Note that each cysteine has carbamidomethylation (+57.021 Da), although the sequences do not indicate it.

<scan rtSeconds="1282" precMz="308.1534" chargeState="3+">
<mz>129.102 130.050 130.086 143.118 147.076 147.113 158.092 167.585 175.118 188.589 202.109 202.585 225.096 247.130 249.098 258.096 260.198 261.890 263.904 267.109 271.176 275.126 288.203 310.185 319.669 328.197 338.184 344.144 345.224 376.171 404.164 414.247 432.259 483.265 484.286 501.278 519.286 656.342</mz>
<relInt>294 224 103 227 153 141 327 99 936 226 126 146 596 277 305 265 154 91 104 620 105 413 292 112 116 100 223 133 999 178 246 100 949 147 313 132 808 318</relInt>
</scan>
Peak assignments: {"y1": 175.118, "y2": 288.203, "y3": 345.224, "y4": 432.259, "y5": 519.286, "y6": 656.342, "b1": 130.050, "b2": 267.109, "b3": 404.164, "b3^2": 202.585, "y1-NH3": 158.092, "y2-NH3": 271.176, "y3-NH3": 328.197, "y4-H2O": 414.247, "y5-H2O": 501.278, "y6-H2O^2": 319.669, "b2-H2O": 249.098, "a3": 376.171, "internal HS": 225.096, "internal HH-CO": 247.130, "internal HH": 275.126}
Assignment: (ac)-SHHSSGLR, confident
PTMs: acetylation on the N-terminus; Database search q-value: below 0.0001; Measured neutral mass: 921.438 Da; Order not shown by the fragments: none

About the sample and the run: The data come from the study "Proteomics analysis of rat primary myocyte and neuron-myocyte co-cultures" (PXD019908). This one is from Rattus norvegicus. Proteolysis was carried out with trypsin. The data come from Q Exactive.